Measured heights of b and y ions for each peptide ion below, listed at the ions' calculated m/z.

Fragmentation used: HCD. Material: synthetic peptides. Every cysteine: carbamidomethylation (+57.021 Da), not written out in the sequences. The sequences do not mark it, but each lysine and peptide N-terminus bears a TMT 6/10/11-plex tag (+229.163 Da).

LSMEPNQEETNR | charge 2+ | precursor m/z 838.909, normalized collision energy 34
175.119 21 y1+
289.162 5 y2+
343.254 50 b1+
390.210 22 y3+
430.286 30 b2+
519.252 21 y4+
561.327 26 b3+
648.295 4 y5+
690.369 100 b4+
776.353 4 y6+
787.422 3 b5+
890.396 3 y7+
901.465 11 b6+
987.449 70 y8+
1029.524 8 b7+
1116.492 13 y9+
1158.566 12 b8+
1247.532 15 y10+
1287.609 11 b9+
1334.564 44 y11+
1388.656 2 b10+
1502.699 8 b11+

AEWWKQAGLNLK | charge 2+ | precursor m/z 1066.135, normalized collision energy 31
301.207 27 b1+
376.276 100 y1+
430.250 62 b2+
489.360 47 y2+
603.403 59 y3+
616.329 46 b3+
644.366 9 b6++
665.435 23 y8++
679.885 8 b7++
708.395 10 b8++
716.487 19 y4+
758.474 38 y9++
764.937 13 b9++
773.508 77 y5+
802.409 45 b4+
821.959 44 b10++
844.545 66 y6+
851.514 84 y10++
878.501 56 b11++
916.035 45 y11++
972.604 70 y7+
1159.666 67 b5+
1287.725 52 b6+
1329.862 52 y8+
1358.762 43 b7+
1415.784 14 b8+
1515.941 22 y9+
1528.868 24 b9+
1642.911 28 b10+
1702.021 18 y10+
1755.995 26 b11+
1831.063 6 y11+

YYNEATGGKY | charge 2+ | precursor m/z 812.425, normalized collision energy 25
393.234 83 b1+
539.339 10 y2+
556.297 39 b2+
596.361 13 y3+
653.382 39 y4+
670.340 24 b3+
721.888 100 b9++
754.430 40 y5+
799.382 46 b4+
825.467 50 y6+
870.419 26 b5+
954.509 14 y7+
971.467 16 b6+
1028.489 4 b7+
1068.552 23 y8+
1085.510 3 b8+
1231.616 27 y9+

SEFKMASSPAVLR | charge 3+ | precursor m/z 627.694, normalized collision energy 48
175.119 100 y1+
288.203 13 y2+
317.202 25 b1+
387.271 6 y3+
446.245 41 b2+
458.309 4 y4+
475.789 39 b4++
541.309 27 b5++
555.361 22 y5+
576.828 21 b6++
593.313 17 b3+
620.344 28 b7++
642.393 8 y6+
663.860 19 b8++
712.386 3 b9++
718.418 3 y11++
729.425 9 y7+
747.905 2 b10++
800.462 10 y8+
931.503 10 y9+
950.571 1 b4+

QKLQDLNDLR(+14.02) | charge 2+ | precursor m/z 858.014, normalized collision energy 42
189.135 37 y1+
302.219 100 y2+
358.229 13 b1+
417.246 3 y3+
531.289 1 y4+
536.332 21 b5++
592.874 2 b6++
644.373 21 y5+
649.895 4 b7++
707.409 14 b8++
715.487 9 b2+
759.400 2 y6+
828.571 4 b3+
887.458 2 y7+
956.629 2 b4+
1000.542 2 y8+
1071.656 11 b5+
1298.783 2 b7+
1357.800 1 y9+
1413.810 6 b8+
1526.894 1 b9+